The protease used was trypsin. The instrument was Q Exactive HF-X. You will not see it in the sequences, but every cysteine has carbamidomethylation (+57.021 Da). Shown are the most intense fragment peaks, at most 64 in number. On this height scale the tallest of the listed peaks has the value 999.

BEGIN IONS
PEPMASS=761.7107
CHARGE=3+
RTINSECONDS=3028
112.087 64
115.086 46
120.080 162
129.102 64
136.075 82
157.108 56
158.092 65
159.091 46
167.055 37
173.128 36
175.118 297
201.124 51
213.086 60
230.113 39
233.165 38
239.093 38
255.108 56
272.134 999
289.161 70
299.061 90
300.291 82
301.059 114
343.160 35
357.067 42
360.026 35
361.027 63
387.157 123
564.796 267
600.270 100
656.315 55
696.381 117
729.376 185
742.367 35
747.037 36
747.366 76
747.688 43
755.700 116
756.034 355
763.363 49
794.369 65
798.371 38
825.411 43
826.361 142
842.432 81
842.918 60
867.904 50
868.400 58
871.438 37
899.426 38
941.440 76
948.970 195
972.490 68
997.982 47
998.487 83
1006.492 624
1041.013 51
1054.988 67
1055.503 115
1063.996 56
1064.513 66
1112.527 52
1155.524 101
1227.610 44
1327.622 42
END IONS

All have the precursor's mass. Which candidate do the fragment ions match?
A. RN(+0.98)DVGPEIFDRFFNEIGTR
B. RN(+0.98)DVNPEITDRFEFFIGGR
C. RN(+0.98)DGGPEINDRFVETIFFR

Candidate B, RN(+0.98)DVNPEITDRFEFFIGGR. Totals of matched b and y ions: 7 for A, 22 for B and 7 for C.

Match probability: 0.99
Explained peaks: 112.087 Imm-R-NH3 | 120.080 Imm-F | 157.108 y1-H2O | 158.092 y1-NH3 | 175.118 y1 | 255.108 b2-NH3 | 272.134 b2 | 289.161 y3 | 387.157 b3 | 564.796 y9++ | 600.270 b5 | 656.315 b11++ | 696.381 y6 | 729.376 y12++ | 755.700 p-H2O+++ | 756.034 p-NH3+++ | 794.369 b13++ | 798.371 a7 | 825.411 y7 | 826.361 b7 | 842.432 y14++ | 867.904 b14++ | 868.400 b14++ 13C | 941.440 b15++ | 948.970 y16++ | 972.490 y8 | 997.982 b16++ | 998.487 b16++ 13C | 1006.492 y17++ | 1054.988 b18++ | 1055.503 y18-NH3++ | 1063.996 y18++ | 1155.524 b10 | 1327.622 y11-NH3